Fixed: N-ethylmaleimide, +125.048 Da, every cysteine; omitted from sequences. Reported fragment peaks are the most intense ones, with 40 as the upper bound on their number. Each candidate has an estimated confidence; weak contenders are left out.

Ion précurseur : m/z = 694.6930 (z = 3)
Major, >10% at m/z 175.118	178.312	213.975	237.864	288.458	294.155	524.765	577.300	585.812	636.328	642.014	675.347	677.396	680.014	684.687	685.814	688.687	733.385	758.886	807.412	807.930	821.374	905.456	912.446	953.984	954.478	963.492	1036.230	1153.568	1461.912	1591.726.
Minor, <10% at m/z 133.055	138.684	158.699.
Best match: SAPGRPSSTAPPSRPSSSLSR
Probability: 90%
Error: -2.0 ppm; Bonds covered: 6 of 20; Observed mass: 2081.057 Da
Fragment ions:
175.12: y1
577.30: y11-17(2+)
585.81: y11(2+)
636.33: y6
675.35: b14(2+)
688.69: parent-18(3+)
733.39: y7
758.89: y15(2+)
807.41: y16(2+)
905.46: y18-17(2+)
912.45: b10
953.98: y19-17(2+)
954.48: b20(2+)

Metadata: Organisms in this study: Yarrowia lipolytica and Rhodotorula toruloides. Sample conditions: strain: IFO0880; material: cells; method: label-free data-dependent acquisition, Orbitrap Fusion Lumos. Enzyme used for proteolysis: trypsin. Precursors were fragmented using HCD.